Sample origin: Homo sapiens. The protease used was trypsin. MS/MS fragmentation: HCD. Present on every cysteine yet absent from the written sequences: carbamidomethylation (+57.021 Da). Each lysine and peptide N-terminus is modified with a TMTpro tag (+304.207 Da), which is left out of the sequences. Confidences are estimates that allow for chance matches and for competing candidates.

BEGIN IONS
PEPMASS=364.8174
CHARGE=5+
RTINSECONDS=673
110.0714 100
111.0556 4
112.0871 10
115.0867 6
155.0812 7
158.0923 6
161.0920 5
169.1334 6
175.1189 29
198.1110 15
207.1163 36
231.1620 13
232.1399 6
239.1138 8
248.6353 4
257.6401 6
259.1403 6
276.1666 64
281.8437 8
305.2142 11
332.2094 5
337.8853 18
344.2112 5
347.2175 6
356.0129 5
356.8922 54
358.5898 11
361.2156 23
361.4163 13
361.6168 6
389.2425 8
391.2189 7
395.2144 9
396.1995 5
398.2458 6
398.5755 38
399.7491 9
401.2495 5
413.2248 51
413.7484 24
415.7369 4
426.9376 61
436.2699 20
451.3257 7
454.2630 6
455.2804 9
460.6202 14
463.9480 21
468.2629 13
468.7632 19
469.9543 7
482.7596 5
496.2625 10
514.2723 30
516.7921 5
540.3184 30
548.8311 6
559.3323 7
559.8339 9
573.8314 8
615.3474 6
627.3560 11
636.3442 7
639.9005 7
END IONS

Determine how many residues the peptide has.
Peptide length = 13 residues.

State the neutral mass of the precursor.
1819.051 Da = 5 × (m/z − 1.00728).

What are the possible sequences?
RPERPVGPLTHTR - 99%

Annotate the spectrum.
immonium H (110.0714); immonium R-NH3 (112.0871); internal-GP (155.0812); y1-NH3 (158.0923); y1 (175.1189); y3-H2O^2 (198.1110); y3^2 (207.1163); b1^2 (231.1620); internal-TH (239.1138); y4-H2O^2 (248.6353); y4^2 (257.6401); y2-NH3 (259.1403); y2 (276.1666); b4^3 (281.8437); tag ion (305.2142); b3^2 (344.2112); b6^3 (347.2175); precursor-H2O^5 (361.2156); precursor-NH3^5 (361.4163); precursor-NH3^5 isotope (361.6168); y7^2 (391.2189); y3-H2O (395.2144); y3-NH3 (396.1995); b8^3 (398.5755); y3 (413.2248); b4-NH3^2 (413.7484); b9^3 (436.2699); b10^3 (469.9543); y4-H2O (496.2625); y4 (514.2723); b7-NH3^2 (540.3184); b7^2 (548.8311); y5 (627.3560); internal-PERPVG (636.3442)

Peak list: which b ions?
b1, b3, b4, b6, b7, b8, b9 and b10.

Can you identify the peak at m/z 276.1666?
That peak, m/z 276.1666, is y2: the last 2 residues (TR), charge 1+.

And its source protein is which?
SH3 domain-containing kinase-binding protein 1 (SH3KBP1, Q96B97), residues 421 to 433.